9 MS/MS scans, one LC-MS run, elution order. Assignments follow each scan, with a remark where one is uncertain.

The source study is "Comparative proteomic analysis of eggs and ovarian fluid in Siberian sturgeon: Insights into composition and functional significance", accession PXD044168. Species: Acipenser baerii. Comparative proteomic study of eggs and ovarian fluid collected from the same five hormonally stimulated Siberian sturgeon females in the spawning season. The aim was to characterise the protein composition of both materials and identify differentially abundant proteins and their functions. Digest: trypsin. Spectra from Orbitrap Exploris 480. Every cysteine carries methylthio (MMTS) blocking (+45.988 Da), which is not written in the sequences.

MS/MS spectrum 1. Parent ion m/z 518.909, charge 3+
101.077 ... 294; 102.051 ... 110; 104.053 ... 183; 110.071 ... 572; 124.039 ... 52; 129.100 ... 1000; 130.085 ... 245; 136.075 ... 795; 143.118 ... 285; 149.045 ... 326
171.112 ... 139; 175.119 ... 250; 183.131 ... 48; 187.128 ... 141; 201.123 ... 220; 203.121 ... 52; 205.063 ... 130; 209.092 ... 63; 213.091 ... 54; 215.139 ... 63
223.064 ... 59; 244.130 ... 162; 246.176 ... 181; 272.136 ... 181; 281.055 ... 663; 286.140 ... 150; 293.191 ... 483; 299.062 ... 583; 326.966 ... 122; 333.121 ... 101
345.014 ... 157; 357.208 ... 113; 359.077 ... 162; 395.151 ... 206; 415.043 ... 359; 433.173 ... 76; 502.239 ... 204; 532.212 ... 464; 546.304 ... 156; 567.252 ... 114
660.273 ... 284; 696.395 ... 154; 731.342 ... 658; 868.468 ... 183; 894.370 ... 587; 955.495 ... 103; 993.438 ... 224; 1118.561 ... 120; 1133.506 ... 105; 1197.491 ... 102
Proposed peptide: KDIGM(ox)VYAQHCAR isolated at M+1 (99%)
Modified residues: oxidation on M5
From protein: Vitellogenin (EOD39_12989, A0A662YPP2)
Observed mass: 1553.705 Da (M+1 peak)
Annotated peaks: 136.075 (Imm-Y) | 894.370 (y7) | 110.071 (Imm-H) | 532.212 (y4) | 660.273 (y5) | 175.119 (y1) | 993.438 (y8) | 395.151 (y3) | 104.053 (Imm-M) | 272.136 (b5-H2O(2+)) | 244.130 (b2) | 286.140 (int(DIG)) | 357.208 (b3) | 1197.491 (y10) | 433.173 (int(DIGM(ox)))

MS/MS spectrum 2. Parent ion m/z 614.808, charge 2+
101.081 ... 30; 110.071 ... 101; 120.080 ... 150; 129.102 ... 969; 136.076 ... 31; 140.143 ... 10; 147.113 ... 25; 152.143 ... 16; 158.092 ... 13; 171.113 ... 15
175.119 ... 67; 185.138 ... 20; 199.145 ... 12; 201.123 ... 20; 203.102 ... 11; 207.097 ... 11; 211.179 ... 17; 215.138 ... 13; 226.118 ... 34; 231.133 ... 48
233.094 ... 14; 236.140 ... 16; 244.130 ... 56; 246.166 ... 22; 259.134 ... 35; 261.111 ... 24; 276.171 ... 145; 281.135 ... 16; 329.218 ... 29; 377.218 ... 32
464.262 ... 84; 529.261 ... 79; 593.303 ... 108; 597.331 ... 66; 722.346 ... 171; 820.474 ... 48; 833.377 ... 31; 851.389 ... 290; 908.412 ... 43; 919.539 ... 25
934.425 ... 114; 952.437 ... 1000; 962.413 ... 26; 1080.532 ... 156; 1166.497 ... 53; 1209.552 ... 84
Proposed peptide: FKTEEEAFAR isolated at M+1 (99%)
Modified residues: none
From protein: Alpha-aminoadipic semialdehyde dehydrogenase (ALDH7A1, A0AAD8GKT7)
Observed mass: 1227.601 Da (M+1 peak)
Annotated peaks: 952.437 (y8) | 851.389 (y7) | 722.346 (y6) | 1080.532 (y9) | 120.080 (Imm-F) | 276.171 (b2) | 934.425 (y8-H2O) | 593.303 (y5) | 464.262 (y4) | 175.119 (y1) | 377.218 (b3) | 833.377 (y7-H2O) | 158.092 (y1-NH3)

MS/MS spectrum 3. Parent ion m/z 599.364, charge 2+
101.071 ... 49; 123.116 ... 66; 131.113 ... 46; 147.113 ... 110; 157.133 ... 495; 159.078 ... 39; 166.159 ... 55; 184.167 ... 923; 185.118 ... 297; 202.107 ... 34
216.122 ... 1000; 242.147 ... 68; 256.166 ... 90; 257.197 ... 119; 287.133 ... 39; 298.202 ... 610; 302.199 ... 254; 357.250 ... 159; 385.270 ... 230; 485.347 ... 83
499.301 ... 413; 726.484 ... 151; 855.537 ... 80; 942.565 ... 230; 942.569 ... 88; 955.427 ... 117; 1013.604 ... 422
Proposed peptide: ALASQ(deam)LQKPIK (95%)
Modified residues: deamidation on Q5
Observed mass: 1196.713 Da
Annotated peaks: 157.133 (a2) | 1013.604 (y9) | 942.565 (y8) | 357.250 (y3) | 726.484 (y6) | 147.113 (y1) | 256.166 (b3) | 485.347 (y4) | 855.537 (y7) | 101.071 (Imm-Q)

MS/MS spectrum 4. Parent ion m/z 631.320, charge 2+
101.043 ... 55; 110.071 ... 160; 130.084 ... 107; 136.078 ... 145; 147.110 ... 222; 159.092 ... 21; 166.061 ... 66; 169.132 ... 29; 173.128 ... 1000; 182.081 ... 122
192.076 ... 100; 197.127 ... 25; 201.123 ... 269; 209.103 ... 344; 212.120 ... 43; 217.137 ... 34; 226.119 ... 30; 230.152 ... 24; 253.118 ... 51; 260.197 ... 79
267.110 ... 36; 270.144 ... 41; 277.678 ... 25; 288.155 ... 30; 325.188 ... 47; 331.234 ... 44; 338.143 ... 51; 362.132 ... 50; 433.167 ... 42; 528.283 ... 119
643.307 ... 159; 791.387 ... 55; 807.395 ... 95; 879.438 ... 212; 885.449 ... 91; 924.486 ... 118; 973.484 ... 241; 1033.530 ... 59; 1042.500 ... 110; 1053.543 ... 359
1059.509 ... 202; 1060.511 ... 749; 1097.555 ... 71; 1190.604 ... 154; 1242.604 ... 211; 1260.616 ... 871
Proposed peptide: AHEEETVLALK with a sodium ion in place of a proton (+21.982 Da) (unlocalised) (90%)
Observed mass: 1260.625 Da
Annotated peaks: 1053.543 (y9) | 209.103 (b2) | 110.071 (Imm-H) | 1190.604 (y10) | 130.084 (y1-NH3) | 260.197 (y2) | 338.143 (b3) | 331.234 (y3)

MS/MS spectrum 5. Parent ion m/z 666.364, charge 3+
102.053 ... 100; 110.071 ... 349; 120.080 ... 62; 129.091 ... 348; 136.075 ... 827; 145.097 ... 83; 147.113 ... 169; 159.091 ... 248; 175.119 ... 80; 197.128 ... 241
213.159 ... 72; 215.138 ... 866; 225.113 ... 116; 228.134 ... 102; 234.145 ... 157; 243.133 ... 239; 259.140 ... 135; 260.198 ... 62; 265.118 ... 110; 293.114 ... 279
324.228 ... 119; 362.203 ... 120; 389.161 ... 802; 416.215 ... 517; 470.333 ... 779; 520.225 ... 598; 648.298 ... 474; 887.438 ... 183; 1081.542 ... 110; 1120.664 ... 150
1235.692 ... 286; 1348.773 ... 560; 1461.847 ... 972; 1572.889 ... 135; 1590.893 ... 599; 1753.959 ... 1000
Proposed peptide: EIYELLDRPGHVLVQSK isolated at M+1 (99%)
Modified residues: none
Observed mass: 1996.070 Da (M+1 peak)
Annotated peaks: 1753.959 (y15) | 1461.847 (y13) | 215.138 (a2) | 136.075 (Imm-Y) | 1590.893 (y14) | 1348.773 (y12) | 110.071 (Imm-H) | 1235.692 (y11) | 293.114 (int(YE)) | 243.133 (b2) | 147.113 (y1) | 234.145 (y2) | 1120.664 (y10) | 1572.889 (y14-H2O) | 362.203 (y3) | 265.118 (int(YE-CO)) | 228.134 (int(VQ)) | 102.053 (a1) | 213.159 (int(VL))

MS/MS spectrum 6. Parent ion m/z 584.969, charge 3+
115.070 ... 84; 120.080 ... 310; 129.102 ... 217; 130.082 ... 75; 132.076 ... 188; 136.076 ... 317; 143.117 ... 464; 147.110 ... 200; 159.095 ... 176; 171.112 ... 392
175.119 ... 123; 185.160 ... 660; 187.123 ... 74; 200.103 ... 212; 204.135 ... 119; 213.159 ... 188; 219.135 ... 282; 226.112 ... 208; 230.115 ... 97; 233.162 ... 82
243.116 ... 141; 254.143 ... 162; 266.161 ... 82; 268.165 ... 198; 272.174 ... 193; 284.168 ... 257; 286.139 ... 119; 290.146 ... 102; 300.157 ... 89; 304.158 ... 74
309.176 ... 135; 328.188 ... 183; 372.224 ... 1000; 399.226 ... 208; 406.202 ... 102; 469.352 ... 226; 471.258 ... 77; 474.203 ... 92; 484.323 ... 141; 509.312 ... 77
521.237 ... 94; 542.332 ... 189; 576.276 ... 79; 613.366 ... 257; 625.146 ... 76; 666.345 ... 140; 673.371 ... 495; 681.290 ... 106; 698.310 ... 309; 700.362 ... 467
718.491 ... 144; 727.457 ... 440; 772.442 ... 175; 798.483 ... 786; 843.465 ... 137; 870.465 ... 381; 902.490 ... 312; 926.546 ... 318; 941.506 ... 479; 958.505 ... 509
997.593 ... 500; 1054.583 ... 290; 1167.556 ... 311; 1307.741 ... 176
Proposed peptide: NQDSPGVLAAVDSTIHK isolated at M+1 (99%)
Modified residues: none
Observed mass: 1751.885 Da (M+1 peak)
Annotated peaks: 941.506 (y9) | 700.362 (y6) | 870.465 (y8) | 1167.556 (b12) | 698.310 (b7) | 1054.583 (y10) | 284.168 (y2) | 129.102 (y1-H2O) | 147.110 (y1) | 1307.741 (y13) | 681.290 (b7-NH3) | 266.161 (y2-H2O) | 471.258 (y9(2+))

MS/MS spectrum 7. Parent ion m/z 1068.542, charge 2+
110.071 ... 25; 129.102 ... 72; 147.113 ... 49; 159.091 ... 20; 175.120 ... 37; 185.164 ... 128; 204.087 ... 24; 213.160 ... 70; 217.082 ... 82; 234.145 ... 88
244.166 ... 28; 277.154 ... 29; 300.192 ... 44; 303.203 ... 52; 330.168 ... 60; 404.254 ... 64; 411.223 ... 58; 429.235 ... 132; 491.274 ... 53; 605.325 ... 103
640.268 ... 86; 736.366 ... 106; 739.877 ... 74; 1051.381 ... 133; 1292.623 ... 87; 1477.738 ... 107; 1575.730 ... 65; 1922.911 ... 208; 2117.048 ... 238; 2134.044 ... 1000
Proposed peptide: VISELN(deam)GKDINDVMNSGLSK isolated at M+2 (90%)
Modified residues: deamidation on N6
Observed mass: 2135.069 Da (M+2 peak)
Annotated peaks: 429.235 (b4) | 185.164 (a2) | 1477.738 (y14) | 736.366 (y7) | 605.325 (y6) | 234.145 (y2) | 1292.623 (y12) | 129.102 (y1-H2O) | 213.160 (b2) | 1575.730 (y15-NH3) | 404.254 (y4) | 330.168 (int(ISE)) | 411.223 (b4-H2O) | 147.113 (y1) | 300.192 (b3)

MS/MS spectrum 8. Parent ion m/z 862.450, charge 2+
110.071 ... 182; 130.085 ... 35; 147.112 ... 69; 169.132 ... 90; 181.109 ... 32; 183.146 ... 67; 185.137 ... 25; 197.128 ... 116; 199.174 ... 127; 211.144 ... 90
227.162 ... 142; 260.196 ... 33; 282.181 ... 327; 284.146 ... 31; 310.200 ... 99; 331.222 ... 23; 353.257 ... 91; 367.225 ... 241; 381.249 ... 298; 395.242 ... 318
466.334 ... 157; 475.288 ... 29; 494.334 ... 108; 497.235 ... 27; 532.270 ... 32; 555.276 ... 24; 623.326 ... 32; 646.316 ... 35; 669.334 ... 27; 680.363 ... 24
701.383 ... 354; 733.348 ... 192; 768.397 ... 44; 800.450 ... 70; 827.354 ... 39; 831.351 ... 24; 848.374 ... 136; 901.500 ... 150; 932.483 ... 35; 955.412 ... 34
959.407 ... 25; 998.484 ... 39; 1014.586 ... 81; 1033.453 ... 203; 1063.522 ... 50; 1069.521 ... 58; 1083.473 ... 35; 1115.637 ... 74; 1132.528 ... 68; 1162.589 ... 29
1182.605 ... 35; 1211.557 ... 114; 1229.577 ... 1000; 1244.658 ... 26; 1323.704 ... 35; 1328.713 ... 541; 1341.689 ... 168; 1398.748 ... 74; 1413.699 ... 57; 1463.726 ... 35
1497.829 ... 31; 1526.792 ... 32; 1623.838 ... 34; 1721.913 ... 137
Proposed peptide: VSAHPPTLEMVTEALK isolated at M+1 (45%); or something else (55%)
Observed mass: 1722.885 Da (M+1 peak)
Annotated peaks: 1328.713 (y12) | 110.071 (Imm-H) | 147.112 (y1) | 1063.522 (b10) | 932.483 (b9) | 1463.726 (b14) | 130.085 (y1-NH3) | 1623.838 (y15) | 260.196 (y2) | 532.270 (b10(2+)) | 1162.589 (b11)

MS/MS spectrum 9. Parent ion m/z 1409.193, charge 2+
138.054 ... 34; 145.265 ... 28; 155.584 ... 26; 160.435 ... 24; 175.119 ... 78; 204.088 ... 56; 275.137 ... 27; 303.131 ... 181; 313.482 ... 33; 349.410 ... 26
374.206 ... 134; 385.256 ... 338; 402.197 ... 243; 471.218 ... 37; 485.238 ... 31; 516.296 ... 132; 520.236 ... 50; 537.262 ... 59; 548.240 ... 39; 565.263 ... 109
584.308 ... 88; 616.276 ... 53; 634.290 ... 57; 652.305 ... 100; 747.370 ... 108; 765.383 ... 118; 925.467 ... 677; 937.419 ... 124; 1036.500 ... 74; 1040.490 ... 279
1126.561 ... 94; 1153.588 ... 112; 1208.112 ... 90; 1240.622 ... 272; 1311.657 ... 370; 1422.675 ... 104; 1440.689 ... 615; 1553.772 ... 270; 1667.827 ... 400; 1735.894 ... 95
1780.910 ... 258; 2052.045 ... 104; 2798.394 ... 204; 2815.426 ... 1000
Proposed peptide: TSNVYSLGDVLNIEASIDGTNHMPLR isolated at M+1 (99%)
Modified residues: none
Observed mass: 2816.371 Da (M+1 peak)
Annotated peaks: 925.467 (y8) | 1440.689 (y13) | 1667.827 (y15) | 1311.657 (y12) | 385.256 (y3) | 1040.490 (y9) | 1240.622 (y11) | 1553.772 (y14) | 1780.910 (y16) | 402.197 (b4) | 303.131 (b3) | 374.206 (a4) | 516.296 (y4) | 937.419 (b9) | 765.383 (b7) | 1153.588 (y10) | 565.263 (b5) | 747.370 (b7-H2O) | 1422.675 (y13-H2O) | 2052.045 (y19) | 652.305 (b6) | 1126.561 (y21(2+)) | 1208.112 (y22(2+)) | 175.119 (y1) | 1036.500 (b10) | 634.290 (b6-H2O) | 548.240 (b5-NH3) | 275.137 (a3)